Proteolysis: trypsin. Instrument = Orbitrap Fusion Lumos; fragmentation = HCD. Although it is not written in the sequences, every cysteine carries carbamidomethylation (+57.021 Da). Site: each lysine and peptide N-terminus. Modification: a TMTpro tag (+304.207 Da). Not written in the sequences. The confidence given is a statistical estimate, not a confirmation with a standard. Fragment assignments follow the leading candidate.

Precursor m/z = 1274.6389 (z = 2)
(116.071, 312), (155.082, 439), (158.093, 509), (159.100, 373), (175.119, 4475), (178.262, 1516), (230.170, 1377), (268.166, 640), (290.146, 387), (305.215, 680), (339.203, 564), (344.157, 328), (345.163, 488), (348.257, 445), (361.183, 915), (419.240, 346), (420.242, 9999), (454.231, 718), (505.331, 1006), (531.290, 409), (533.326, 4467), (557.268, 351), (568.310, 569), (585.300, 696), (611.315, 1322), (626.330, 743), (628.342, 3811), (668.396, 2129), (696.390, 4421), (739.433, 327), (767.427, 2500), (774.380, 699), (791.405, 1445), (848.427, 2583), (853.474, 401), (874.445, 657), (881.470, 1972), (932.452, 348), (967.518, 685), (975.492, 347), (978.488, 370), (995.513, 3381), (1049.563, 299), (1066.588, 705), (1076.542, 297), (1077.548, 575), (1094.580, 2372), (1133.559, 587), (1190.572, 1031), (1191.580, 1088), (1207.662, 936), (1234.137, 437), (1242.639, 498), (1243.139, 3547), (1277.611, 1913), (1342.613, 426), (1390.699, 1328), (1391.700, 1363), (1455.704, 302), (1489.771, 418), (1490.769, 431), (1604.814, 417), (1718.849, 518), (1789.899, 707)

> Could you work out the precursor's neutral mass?
Subtract 1.00728 from the m/z and multiply the result by 2: 2547.263 Da.

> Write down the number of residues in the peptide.
21 residues in total.

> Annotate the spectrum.
internal PG = 155.082 | y1-NH3+ = 158.093 | y1+ = 175.119 | internal PGI = 268.166 | y2+ = 290.146 | intact tag = 305.215 | internal PGIA = 339.203 | y3-NH3+ = 344.157 | y3+ = 361.183 | b1+ = 420.242 | internal PGIAD = 454.231 | a2+ = 505.331 | y5+ = 531.290 | b2+ = 533.326 | y6-NH3+ = 611.315 | y6+ = 628.342 | a3+ = 668.396 | b3+ = 696.390 | a4+ = 739.433 | b4+ = 767.427 | y7-NH3+ = 774.380 | y7+ = 791.405 | a5+ = 853.474 | y8-CH4SO+ = 874.445 | b5+ = 881.470 | a6+ = 967.518 | y9-CH4SO+ = 975.492 | b6-NH3+ = 978.488 | b6+ = 995.513 | a7+ = 1066.588 | y10-CH4SO+ = 1076.542 | b7-NH3+ = 1077.548 | b7+ = 1094.580 | y11-CH4SO+ = 1133.559 | b8+ = 1207.662 | prec-CH4SO++ = 1242.639 | y13-CH4SO+ = 1277.611 | y14-CH4SO+ = 1390.699 | y14-CH4SO+ 13C = 1391.700 | y15-CH4SO+ = 1489.771 | y15-CH4SO+ 13C = 1490.769

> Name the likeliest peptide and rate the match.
{"DLYANNVLSGGTTM[+15.9949]YPGIADR": "confident, 99%"}

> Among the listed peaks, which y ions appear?
y1, y2, y3, y5, y6 and y7.